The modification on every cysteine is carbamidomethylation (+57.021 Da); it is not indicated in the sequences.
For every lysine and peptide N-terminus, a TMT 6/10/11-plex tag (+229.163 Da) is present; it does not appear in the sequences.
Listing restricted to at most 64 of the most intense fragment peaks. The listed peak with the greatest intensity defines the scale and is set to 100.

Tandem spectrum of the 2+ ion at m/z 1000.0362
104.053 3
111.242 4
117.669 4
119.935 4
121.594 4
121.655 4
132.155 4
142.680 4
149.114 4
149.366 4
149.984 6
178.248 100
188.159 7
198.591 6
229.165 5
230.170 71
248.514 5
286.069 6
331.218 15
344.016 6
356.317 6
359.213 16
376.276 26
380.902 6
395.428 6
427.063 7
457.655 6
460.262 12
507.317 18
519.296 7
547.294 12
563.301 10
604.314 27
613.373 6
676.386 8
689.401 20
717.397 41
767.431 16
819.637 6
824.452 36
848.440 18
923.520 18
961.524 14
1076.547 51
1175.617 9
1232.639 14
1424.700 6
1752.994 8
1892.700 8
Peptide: ETSGLMLDVGPYMK - confident
Modifications: only the fixed ones
Molecular formula: C83[13C]8H149N17[15N]2O26S2
Explained intensity: 63%
Backbone bonds with an ion: 12 of 13
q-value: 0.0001
Protein: Phospholysine phosphohistidine inorganic pyrophosphate phosphatase (LHPP, Q9H008)
Protein positions: 161-174
Protein's organism: Homo sapiens
Precursor neutral mass: 1998.058 Da
Order not fixed by the main ion series: P11-Y12
Fragment ions: 104.05: Imm-M | 230.17: whole tag | 331.22: a1 | 359.21: b1 | 376.28: y1 | 460.26: b2 | 507.32: y2 | 519.30: a3 | 547.29: b3 | 604.31: b4 | 689.40: a5 | 717.40: b5 | 767.43: y4 | 824.45: y5 | 848.44: b6 | 923.52: y6 | 961.52: b7 | 1076.55: b8 | 1175.62: b9 | 1232.64: b10

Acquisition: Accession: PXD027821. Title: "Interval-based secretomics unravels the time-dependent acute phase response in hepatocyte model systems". Species sampled: Homo sapiens. Conditions of this sample: material: secretome (cell culture supernatant). Enzyme used for proteolysis: trypsin. Measurements were performed with Q Exactive as the instrument.